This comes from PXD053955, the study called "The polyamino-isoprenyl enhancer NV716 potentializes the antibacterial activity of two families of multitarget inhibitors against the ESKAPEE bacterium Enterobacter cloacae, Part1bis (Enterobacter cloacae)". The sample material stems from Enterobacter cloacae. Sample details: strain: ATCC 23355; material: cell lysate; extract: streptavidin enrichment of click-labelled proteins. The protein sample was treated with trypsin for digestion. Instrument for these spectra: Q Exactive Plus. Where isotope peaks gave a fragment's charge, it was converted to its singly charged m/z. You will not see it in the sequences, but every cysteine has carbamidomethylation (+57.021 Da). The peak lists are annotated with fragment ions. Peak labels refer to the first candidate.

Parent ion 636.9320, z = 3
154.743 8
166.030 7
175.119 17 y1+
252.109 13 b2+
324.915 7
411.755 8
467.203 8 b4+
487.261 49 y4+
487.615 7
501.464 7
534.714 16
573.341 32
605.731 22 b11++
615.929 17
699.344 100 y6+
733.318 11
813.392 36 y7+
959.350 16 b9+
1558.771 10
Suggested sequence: HNQSM[Oxidation]GGACHNPDSPQR - strong
Modified residues: oxidation on M5
Calculated mass: 1907.7751 Da
Mass error: -0.5 ppm
Cleavages seen: 7 of 16
Precursor neutral mass: 1907.774 Da
Residues whose order the peaks leave open: H1-N2, Q3-S4, M5-C9, P12-D13, S14-Q16